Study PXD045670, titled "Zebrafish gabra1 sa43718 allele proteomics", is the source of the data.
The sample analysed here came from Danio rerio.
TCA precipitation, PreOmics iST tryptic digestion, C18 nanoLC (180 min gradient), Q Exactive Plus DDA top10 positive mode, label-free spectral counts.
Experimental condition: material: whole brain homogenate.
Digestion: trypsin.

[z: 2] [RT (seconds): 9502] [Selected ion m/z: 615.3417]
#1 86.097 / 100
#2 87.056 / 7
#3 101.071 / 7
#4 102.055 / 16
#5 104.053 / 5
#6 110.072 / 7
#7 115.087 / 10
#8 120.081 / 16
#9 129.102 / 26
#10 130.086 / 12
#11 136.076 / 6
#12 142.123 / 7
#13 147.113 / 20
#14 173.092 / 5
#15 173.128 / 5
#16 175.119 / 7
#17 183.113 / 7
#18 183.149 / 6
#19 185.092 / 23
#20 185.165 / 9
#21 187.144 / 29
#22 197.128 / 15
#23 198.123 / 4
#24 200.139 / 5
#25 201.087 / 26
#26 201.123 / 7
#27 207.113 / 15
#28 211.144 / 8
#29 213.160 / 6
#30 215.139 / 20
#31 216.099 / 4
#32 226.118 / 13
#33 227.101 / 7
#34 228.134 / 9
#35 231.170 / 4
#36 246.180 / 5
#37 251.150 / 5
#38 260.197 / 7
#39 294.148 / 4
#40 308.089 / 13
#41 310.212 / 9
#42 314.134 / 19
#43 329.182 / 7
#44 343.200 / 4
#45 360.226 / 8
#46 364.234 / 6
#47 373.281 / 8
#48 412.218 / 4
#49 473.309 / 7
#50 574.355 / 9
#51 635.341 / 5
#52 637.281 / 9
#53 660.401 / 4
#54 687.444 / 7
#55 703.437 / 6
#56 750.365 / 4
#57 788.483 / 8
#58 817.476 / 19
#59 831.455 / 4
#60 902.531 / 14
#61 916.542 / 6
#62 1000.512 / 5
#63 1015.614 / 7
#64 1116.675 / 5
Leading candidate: (+42.01)-AAEVNGSSVLLK [99%]
Formula: C53H92N14O19 | Calculated monoisotopic mass: 1228.6663 Da | Mass error: +2.1 ppm | Matched intensity: 39% | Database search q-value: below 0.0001 | Organism: Danio rerio | Observed mass: 1228.669 Da | Order not shown by the fragments: A1-A2, G6-V9
Assigned peaks:
86.097 → immonium L/I
129.102 → y1-H2O
185.092 → b2
147.113 → y1
817.476 → y8
314.134 → b3
102.055 → immonium E
130.086 → y1-NH3
373.281 → y3
260.197 → y2
87.056 → immonium N
703.437 → y7
916.542 → y9
Apparently also in the isolation window: ITLNTLTLNVK (2+), giving b2 215.139, y2 246.180, y3 360.226, y4 473.309, y5 574.355, y6 687.444, y7 788.483, y8 902.531, y9 1015.614